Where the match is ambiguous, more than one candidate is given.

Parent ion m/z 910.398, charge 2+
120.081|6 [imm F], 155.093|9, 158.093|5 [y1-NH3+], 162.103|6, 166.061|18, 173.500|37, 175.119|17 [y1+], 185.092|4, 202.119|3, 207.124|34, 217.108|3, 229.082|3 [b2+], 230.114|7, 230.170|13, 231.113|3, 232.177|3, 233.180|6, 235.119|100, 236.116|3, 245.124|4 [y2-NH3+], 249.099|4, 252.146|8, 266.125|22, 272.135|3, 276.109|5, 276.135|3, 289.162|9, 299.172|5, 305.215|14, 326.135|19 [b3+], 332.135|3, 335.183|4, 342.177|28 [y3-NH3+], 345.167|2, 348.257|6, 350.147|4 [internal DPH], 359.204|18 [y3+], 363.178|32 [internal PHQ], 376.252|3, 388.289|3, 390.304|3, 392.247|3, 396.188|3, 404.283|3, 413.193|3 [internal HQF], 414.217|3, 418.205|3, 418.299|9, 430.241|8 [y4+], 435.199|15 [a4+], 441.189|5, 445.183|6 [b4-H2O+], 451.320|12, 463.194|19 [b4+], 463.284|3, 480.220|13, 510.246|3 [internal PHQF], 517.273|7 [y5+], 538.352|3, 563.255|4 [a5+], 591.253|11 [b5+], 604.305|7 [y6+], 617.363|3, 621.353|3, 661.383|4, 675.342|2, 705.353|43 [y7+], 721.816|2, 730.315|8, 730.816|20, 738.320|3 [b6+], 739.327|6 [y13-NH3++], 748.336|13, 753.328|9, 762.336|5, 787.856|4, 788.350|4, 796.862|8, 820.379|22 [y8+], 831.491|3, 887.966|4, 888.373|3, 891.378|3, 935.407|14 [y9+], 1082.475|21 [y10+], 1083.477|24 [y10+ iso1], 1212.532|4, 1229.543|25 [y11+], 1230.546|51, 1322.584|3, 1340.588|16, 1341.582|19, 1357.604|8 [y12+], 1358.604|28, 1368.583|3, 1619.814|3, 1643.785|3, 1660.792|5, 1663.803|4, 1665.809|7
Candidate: (+42.01)-ADPHQFFDDTSSAPSR
Certainty: 99%
Alternative assignments: nothing close
Formula: C78H110N22O29; Theoretical neutral mass: 1818.7809 Da; Share of listed intensity explained: 37%; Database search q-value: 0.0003; Protein's organism: Rattus norvegicus; Neutral mass: 1818.781 Da; Residues whose order the peaks leave open: A1-D2, P14-S15

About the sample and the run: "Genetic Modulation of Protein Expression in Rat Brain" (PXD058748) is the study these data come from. Sample: Rattus norvegicus. Sample conditions: material: whole brain. Cleaved with trypsin. Which instrument and fragmentation? Orbitrap Fusion and HCD.